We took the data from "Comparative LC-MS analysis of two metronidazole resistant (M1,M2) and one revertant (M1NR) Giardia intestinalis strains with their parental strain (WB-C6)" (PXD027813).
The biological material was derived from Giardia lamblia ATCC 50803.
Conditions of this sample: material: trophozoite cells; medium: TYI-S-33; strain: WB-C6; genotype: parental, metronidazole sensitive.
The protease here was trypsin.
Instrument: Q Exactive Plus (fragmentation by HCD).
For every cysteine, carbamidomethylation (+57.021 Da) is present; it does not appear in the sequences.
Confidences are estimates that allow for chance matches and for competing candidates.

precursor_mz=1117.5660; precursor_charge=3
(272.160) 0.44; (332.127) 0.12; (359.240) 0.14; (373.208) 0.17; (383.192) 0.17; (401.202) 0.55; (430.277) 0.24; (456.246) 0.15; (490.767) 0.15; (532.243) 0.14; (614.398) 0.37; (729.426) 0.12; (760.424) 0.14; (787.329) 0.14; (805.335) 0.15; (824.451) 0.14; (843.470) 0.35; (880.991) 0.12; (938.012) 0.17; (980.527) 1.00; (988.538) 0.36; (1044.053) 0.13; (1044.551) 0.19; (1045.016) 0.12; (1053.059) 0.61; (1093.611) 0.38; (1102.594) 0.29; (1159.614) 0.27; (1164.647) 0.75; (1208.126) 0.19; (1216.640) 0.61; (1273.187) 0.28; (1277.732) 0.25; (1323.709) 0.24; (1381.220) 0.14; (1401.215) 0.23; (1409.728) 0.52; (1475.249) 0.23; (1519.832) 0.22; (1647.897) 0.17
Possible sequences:
- SLAEMGDTLNNVETNLQNQIAIHNDAIAALR picked at isotope +1	good, 90%
Modified residues: none
Formula: C140H233N43O50S
Theoretical neutral mass: 3348.6732 Da
Bond coverage: 24 of 30
Residues the ladder does not order: S1-A3, N18-Q19, A26-I27, A29-R31
Interpreted peaks: 272.160 -> b3+, 332.127 -> int(AEM), 359.240 -> y3+, 373.208 -> a4+, 383.192 -> b4-H2O+, 401.202 -> b4+, 430.277 -> y4+, 490.767 -> y9++, 532.243 -> b5+, 614.398 -> y6+, 729.426 -> y7+, 760.424 -> y14++, 787.329 -> b8-H2O+, 805.335 -> b8+, 824.451 -> y15++, 843.470 -> y8+, 880.991 -> y16++, 938.012 -> y17++, 980.527 -> y9+, 988.538 -> y18++, 1044.053 -> y19-H2O++, 1044.551 -> y19-NH3++, 1053.059 -> y19++, 1093.611 -> y10+, 1102.594 -> y20++, 1159.614 -> y21++, 1164.647 -> y11+, 1208.126 -> y22-NH3++, 1216.640 -> y22++, 1273.187 -> y23++, 1277.732 -> y12+, 1323.709 -> y24++, 1381.220 -> y25++, 1401.215 -> y26-NH3++, 1409.728 -> y26++, 1475.249 -> y27++, 1519.832 -> y14+, 1647.897 -> y15+